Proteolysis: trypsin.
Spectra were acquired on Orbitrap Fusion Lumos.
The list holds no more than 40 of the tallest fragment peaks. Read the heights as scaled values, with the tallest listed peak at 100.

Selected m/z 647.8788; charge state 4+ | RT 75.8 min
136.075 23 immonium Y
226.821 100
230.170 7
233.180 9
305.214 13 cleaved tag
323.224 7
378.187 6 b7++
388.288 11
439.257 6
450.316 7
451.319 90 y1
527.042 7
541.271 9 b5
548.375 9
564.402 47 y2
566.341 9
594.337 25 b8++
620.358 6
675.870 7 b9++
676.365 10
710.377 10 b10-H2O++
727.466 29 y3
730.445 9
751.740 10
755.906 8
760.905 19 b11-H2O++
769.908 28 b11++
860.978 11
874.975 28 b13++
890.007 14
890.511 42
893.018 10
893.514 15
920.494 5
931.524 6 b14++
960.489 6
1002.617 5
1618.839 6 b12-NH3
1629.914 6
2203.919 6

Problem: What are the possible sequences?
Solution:
1. TRDPAVDK(+304.21)YSTPLLYLK(+304.21), high, 99%

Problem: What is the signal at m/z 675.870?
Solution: m/z 675.870 is assigned as b9++, that is, the first 9 residues (TRDPAVDKY), charge 2+.

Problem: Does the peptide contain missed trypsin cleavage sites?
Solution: missed=2; after R2 and K8.

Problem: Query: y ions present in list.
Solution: y1, y2 and y3.